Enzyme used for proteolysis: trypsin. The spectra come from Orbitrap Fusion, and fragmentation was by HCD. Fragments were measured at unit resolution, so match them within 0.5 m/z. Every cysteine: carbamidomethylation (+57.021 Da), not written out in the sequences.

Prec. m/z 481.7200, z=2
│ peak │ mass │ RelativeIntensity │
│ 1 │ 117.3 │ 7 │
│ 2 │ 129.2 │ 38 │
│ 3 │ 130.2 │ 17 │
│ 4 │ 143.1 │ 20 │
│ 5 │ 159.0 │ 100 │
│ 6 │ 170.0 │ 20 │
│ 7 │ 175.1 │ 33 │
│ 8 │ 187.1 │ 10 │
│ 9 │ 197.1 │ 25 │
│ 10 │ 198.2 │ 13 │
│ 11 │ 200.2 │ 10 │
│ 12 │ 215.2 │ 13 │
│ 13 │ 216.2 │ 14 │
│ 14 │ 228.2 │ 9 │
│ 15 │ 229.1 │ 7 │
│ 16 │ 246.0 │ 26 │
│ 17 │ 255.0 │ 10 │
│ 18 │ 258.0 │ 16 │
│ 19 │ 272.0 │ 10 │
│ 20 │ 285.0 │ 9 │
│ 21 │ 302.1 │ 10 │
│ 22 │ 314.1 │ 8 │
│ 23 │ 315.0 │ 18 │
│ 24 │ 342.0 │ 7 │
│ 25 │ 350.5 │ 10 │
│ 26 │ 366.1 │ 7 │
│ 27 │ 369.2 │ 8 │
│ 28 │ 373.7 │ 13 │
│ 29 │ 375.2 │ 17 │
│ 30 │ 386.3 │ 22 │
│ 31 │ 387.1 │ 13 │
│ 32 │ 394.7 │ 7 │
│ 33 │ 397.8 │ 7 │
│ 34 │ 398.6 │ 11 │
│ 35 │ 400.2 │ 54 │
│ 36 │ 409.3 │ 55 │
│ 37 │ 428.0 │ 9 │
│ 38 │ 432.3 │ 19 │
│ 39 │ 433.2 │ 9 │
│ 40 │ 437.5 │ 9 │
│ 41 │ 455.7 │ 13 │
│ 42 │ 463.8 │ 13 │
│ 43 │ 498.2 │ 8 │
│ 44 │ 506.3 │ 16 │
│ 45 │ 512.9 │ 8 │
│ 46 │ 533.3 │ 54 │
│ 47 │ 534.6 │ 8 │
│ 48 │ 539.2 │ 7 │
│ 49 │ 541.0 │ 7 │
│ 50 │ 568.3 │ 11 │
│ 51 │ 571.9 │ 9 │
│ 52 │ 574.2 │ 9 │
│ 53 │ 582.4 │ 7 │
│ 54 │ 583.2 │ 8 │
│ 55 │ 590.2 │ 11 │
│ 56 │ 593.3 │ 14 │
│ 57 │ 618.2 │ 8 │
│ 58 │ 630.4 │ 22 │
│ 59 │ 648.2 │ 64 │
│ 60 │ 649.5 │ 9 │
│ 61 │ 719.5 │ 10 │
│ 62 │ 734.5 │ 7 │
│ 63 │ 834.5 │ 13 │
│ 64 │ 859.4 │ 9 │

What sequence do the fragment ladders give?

With m/z 481.7200 and charge 2+, the precursor has a neutral mass of 961.425 Da.

y ladder, read from the C-terminal end, beginning with water plus a proton (19.018):
y1 175.1: +156.1 = R
y2 246.0: +70.9 = A
y3 375.2: +129.2 = E
y4 432.3: +57.1 = G
y5 533.3: +101.0 = T
y6 648.2: +114.9 = D
y7 834.5: +186.3 = W
The whole peptide (MH+) lies 127.9 above the last y ion, matching perhaps K/Q, or A + G (order unknown)

Start at 1.007 (a proton) and follow the b series from the N-terminus:
b ion 129.2: +128.2 = perhaps K/Q, or A + G (order unknown)
b ion 315.0: +185.8 = W

The steps fix {128.2}WDTGEAR, where a mass stands for residues that they leave open.

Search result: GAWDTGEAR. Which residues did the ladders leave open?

The gap of 128.2 is GA, calculated 128.059.
The whole peptide comes to 961.425 Da, against 961.425 measured.

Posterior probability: 99%
Assignments: b2 = 129.2; imm(W) = 159.0; y1 = 175.1; y2-18 = 228.2; y2 = 246.0; b3 = 315.0; y3 = 375.2; y4 = 432.3; y5 = 533.3; y6 = 648.2; y7 = 834.5